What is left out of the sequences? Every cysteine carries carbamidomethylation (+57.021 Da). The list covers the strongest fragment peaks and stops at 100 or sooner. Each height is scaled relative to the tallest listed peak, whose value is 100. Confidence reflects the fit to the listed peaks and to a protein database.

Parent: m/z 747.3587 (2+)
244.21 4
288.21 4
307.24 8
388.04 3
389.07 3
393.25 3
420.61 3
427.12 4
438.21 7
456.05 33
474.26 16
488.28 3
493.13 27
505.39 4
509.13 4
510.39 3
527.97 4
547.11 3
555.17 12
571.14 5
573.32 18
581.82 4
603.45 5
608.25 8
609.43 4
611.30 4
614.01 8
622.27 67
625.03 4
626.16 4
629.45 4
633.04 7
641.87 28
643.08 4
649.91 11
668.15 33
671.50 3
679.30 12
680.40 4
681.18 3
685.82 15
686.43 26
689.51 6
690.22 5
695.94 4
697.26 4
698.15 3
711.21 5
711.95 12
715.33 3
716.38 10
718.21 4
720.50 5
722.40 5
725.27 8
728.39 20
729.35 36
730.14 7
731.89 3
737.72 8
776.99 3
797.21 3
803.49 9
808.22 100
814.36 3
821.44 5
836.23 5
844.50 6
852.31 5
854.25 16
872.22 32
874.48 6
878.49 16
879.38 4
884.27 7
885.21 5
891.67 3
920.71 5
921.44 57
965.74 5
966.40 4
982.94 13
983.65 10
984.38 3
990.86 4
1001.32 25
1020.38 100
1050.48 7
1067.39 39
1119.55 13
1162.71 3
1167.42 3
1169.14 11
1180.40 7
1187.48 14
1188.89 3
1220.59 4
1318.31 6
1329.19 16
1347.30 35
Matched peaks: y2 at 307.24, b5-18 at 456.05, b5 at 474.26, y3 at 493.13, b6-18 at 555.17, b6 at 573.32, y4 at 622.27, b7-18 at 668.15, b7 at 686.43, y5 at 808.22, b8-18 at 854.25, b8 at 872.22, y6 at 921.44, b9 at 1001.32, y7 at 1020.38, y8 at 1119.55, b10 at 1187.48, y9 at 1220.59, b11 at 1347.30
Sequence: DGTTVVLWEWCK [almost certain, 99%]
Formula: C68H100N16O20S | Monoisotopic mass: 1492.7021 Da | Share of listed intensity explained: 53% | Cleavages seen: 9 of 11 | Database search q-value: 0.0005 | Residues the ladder does not order: D1-T3

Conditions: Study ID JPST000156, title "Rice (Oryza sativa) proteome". The sample comes from Oryza sativa. Recorded for this sample: material: undifferentiated cultured cells; extract: tryptic digest; fraction: SCX fraction 2. For digestion, trypsin was used. Recorded on LTQ Orbitrap. Expect fragment mass errors of up to 0.5 m/z.